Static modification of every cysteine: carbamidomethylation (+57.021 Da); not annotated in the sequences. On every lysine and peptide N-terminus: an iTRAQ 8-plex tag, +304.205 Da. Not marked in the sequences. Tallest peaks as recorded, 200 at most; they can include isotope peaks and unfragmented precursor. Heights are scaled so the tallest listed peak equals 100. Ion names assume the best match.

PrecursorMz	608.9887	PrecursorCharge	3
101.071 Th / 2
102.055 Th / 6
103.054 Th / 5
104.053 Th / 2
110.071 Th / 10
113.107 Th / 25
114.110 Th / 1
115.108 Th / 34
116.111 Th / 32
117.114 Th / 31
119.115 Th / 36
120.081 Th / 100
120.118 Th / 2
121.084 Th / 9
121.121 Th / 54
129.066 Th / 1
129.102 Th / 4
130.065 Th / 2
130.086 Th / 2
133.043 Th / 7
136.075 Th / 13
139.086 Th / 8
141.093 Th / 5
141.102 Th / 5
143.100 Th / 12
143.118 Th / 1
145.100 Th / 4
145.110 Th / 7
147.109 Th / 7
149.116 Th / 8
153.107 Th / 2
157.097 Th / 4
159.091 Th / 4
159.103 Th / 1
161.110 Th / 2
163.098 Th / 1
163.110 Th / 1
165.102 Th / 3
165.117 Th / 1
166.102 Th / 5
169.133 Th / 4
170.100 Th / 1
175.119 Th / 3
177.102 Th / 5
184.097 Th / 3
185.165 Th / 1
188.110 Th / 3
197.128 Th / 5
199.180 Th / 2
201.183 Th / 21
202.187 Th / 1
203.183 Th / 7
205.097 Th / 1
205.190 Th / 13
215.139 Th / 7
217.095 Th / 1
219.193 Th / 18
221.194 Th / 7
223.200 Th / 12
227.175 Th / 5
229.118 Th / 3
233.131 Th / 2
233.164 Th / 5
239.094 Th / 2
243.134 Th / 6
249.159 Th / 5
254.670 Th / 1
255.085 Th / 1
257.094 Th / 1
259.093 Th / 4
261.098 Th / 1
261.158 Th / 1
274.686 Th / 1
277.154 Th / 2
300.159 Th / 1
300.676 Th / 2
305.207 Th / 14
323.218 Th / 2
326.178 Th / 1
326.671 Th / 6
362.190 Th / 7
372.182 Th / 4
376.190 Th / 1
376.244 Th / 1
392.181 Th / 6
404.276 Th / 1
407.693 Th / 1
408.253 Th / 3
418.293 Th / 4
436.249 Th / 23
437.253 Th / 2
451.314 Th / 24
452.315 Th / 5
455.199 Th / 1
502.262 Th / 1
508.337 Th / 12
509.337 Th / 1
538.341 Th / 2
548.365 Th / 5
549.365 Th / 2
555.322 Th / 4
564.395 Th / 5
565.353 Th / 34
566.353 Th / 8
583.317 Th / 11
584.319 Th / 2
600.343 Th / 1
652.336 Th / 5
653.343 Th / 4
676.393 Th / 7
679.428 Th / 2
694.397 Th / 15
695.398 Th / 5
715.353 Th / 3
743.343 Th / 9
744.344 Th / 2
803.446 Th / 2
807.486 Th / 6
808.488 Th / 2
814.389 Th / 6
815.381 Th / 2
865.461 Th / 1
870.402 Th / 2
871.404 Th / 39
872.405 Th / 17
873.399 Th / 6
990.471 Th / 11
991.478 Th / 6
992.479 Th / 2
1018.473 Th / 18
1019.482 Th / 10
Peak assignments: 451.31 y1, 508.34 y2, 254.67 y2(2+), 565.35 y3, 694.40 y4, 807.49 y5, 436.25 b1, 583.32 b2, 743.34 b3, 814.39 b4, 871.40 b5, 1018.47 b6, 676.39 y4-18, 408.25 a1, 555.32 a2, 715.35 a3, 990.47 a6, 102.06 imm. E, 104.05 imm. M, 133.04 imm. C(cam), 305.21 cleaved tag, 113.11 reporter, 114.11 reporter, 115.11 reporter, 116.11 reporter, 117.11 reporter, 119.12 reporter, 120.12 reporter, 121.12 reporter, 437.25 b1+i, 452.32 y1+i, 509.34 y2+i, 566.35 y3+i, 584.32 b2+i, 695.40 y4+i, 744.34 b3+i, 808.49 y5+i, 872.41 b5+i, 991.48 a6+i, 992.48 a6+2i, 1019.48 b6+i
Candidates: {"MFCAGFLEGGK": "confident, 99%"}
Chemical formula: C68[13C]14H129N19[15N]2O21S2
Calculated mass: 1823.9524 Da
Precursor mass error: -4.4 ppm
Share of listed intensity explained: 54%
Cleavages seen: 10 of 10
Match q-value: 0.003
Specificity: one end was not made by the enzyme

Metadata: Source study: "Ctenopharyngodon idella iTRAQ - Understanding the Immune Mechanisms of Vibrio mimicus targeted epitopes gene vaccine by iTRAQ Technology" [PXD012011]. Sample source (organism): Ctenopharyngodon idella. Protein extraction, trypsin digestion, iTRAQ 8-plex labelling (119, 121), strong cation exchange fractionation into 12 fractions, C18 desalting, nano-LC-MS/MS. Protease for the digest: trypsin. Data were collected on Q Exactive.